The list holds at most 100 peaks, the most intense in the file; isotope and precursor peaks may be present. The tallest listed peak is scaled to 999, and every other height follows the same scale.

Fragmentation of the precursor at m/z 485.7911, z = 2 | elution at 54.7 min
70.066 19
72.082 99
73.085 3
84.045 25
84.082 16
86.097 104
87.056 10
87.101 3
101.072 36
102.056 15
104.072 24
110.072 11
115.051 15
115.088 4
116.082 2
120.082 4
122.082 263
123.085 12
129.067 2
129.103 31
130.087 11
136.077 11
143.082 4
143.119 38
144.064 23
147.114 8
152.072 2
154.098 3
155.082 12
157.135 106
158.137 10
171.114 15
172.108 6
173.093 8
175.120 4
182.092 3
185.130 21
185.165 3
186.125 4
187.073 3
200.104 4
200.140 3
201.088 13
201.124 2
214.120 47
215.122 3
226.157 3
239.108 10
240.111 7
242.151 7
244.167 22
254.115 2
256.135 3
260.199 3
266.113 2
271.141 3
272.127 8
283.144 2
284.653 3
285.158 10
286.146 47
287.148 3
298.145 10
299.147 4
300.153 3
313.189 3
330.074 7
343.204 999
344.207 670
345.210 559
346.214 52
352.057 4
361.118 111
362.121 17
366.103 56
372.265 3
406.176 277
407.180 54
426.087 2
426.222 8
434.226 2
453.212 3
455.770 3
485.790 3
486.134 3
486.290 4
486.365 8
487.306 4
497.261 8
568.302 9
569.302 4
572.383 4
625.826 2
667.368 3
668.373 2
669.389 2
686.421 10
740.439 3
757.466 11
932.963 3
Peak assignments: 147.114 -> y_1; 244.167 -> y_2; 372.265 -> y_3; 572.383 -> y_5; 686.421 -> y_6; 757.466 -> y_7; 115.051 -> b_1; 214.120 -> b_2; 285.158 -> b_3; 129.103 -> y_1-18; 130.087 -> y_1-17; 226.157 -> y_2-18; 740.439 -> y_7-17; 87.056 -> a_1; 186.125 -> a_2; 485.790 -> p^2+; 70.066 -> P immonium; 72.082 -> V immonium; 84.082 -> K-17 immonium; 86.097 -> L/I immonium; 73.085 -> V immonium isotope; 87.101 -> L/I immonium isotope; 215.122 -> b_2 isotope; 486.290 -> p^2+ isotope
Match: [+43.0058]-AVANSLKPK
Chance of being right: 0.40

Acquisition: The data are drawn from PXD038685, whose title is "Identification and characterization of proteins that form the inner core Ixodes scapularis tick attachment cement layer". The study's record names Ixodes scapularis and Oryctolagus cuniculus. Recorded for this sample: extract: urea protein extract, trypsin digest. The peptides come from proteins digested with trypsin. Spectrometer: Q Exactive HF.